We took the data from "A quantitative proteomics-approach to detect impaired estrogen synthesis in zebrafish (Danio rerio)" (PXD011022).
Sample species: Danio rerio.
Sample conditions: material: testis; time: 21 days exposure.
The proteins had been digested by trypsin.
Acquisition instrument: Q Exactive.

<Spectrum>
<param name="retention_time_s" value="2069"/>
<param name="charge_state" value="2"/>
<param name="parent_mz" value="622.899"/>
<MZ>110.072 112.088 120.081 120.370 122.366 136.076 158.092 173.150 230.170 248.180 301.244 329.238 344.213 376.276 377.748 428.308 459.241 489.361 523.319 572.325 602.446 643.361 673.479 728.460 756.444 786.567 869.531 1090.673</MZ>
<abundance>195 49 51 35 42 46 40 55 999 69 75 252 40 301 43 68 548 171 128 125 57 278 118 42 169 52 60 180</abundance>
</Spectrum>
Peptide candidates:
1) (+229.16)-NDIALIK(+229.16), confident, 98%
Mods: a TMT 6/10/11-plex tag on the N-terminus and a TMT 6/10/11-plex tag on K7
Formula: C51[13C]8H103N11[15N]2O15
Calculated mass: 1243.7906 Da
Bonds covered: 6 of 6
Order not shown by the fragments: none
What each peak is: 230.170 tag ion, 344.213 b1, 376.276 y1, 459.241 b2, 489.361 y2, 572.325 b3, 602.446 y3, 643.361 b4, 673.479 y4, 756.444 b5, 786.567 y5, 869.531 b6